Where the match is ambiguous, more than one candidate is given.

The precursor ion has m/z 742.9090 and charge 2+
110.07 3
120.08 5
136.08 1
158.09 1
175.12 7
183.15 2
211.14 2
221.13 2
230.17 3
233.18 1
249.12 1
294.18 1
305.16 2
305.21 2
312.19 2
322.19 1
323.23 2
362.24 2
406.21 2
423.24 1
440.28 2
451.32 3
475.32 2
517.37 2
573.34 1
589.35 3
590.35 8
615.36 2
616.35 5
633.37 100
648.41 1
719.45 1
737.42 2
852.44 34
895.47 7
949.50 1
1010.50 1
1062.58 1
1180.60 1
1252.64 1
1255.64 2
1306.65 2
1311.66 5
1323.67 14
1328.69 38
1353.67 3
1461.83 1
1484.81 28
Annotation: 633.37 -> y_5, 852.44 -> b_5, 1484.81 -> prec, 590.35 -> b_3, 895.47 -> y_7, 175.12 -> y_1, 616.35 -> y_5-17, 120.08 -> imm F, 737.42 -> b_4, 406.21 -> y_3-17, 615.36 -> y_5-18, 312.19 -> int PLT, 475.32 -> b_2, 305.21 -> intact tag, 362.24 -> b_1, 305.16 -> y_2-17, 183.15 -> int PL-28, 211.14 -> int PL, 221.13 -> int TF-28, 322.19 -> y_2, 158.09 -> y_1-17, 249.12 -> int TF, 949.50 -> b_6, 1062.58 -> b_7, 294.18 -> int PLT-18, 1010.50 -> y_8, 423.24 -> y_3
Leading candidate: (+304.21)-GLDFDPLTFR
Reliability: 99%
Could also be: none
Mods: a TMTpro tag on the N-terminus
Monoisotopic mass: 1483.7996 Da
Mass error: +2.6 ppm
Explained intensity: 71%
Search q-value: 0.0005
Protein's organism: Rattus norvegicus

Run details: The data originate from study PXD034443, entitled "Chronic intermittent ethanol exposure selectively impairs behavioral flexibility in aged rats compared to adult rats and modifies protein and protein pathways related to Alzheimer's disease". Source species: Rattus norvegicus. The sample: material: hippocampus; time: young adult (8 weeks old at start); tmt mix: ethanol gavage and water gavage rats; fraction: 4. Digest: trypsin. MS/MS acquired on Q Exactive HF.